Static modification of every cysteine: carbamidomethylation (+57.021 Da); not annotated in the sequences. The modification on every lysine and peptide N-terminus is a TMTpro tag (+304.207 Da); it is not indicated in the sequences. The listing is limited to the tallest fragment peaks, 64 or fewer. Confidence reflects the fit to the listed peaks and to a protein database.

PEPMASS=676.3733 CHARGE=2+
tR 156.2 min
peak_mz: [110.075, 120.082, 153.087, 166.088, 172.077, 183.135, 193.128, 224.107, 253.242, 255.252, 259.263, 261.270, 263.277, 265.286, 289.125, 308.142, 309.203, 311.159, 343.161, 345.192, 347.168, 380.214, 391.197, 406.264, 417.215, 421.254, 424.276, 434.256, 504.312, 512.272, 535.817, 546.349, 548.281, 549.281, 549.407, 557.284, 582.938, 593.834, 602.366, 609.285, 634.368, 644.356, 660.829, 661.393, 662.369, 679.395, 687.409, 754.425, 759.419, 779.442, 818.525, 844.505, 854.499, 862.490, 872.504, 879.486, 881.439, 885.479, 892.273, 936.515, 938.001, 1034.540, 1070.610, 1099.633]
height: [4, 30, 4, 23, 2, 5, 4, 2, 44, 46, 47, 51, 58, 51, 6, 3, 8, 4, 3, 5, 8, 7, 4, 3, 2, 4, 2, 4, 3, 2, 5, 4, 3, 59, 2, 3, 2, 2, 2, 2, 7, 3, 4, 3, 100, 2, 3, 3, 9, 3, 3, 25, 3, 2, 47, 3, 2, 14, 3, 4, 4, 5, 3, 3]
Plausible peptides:
- EDLPIINSF - 0.99
Modified residues: only the fixed ones; Precursor error: -2.6 ppm; Intensity explained: 40%; Cleavages seen: 7 of 8; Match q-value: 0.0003; Cleavage: one end was not made by the enzyme; Residues whose order the peaks leave open: I6-N7
Peak labels: 120.082: imm. F | 166.088: y1 | 406.264: a1 | 434.256: b1 | 549.281: b2 | 634.368: a3 | 644.356: b3-18 | 662.369: b3 | 759.419: b4 | 844.505: a5 | 854.499: b5-18 | 872.504: b5 | 1099.633: b7

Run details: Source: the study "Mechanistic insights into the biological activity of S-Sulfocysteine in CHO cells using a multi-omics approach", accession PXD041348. Organism(s): Cricetulus griseus. Sample details: run type: fraction series; strain: CHO-K1 GS; material: cells; extract: tryptic peptides, high pH reversed-phase fraction; fraction: fraction 2. Cleavage enzyme: trypsin. These spectra were measured on timsTOF Pro.